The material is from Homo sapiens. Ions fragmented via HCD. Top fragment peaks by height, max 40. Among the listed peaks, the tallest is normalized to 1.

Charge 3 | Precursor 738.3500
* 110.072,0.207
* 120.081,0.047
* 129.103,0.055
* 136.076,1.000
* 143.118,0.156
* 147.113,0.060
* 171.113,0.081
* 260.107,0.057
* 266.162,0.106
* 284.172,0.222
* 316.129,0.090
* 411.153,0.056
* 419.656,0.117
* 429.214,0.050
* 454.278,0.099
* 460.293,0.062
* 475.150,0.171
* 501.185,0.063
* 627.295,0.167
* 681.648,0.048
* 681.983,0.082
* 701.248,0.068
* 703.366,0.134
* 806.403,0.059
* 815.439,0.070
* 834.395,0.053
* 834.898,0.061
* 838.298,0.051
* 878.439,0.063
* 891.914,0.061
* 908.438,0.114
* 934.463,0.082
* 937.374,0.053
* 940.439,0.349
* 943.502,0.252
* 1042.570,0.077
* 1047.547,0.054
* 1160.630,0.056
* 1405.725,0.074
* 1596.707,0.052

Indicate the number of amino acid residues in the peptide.
Residues: 20.

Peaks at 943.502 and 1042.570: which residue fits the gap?
The match is valine (V): gap 99.068, residue mass 99.068.

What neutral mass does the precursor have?
Evaluating 3 × (m/z − 1.00728) gives 2212.028 Da.

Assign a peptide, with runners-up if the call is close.
GLYPDM[Oxidation]DPEHVGAFVDAVHK
Conf.: very high

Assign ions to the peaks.
immonium H 110.072, immonium F 120.081, y1-H2O 129.103, immonium Y 136.076, a2 143.118, y1 147.113, b2 171.113, y2-H2O 266.162, y2 284.172, y4 454.278, internal PDM[Oxidation]D 475.150, y17+++ 627.295, y18+++ 681.648, y18+++ M+1 681.983, internal PDM[Oxidation]DPE 701.248, y13++ 703.366, y7 815.439, y15++ 834.395, y15++ M+1 834.898, y16++ 891.914, y17-CH4SO++ 908.438, y17++ 940.439, y9 943.502, y10 1042.570, y13 1405.725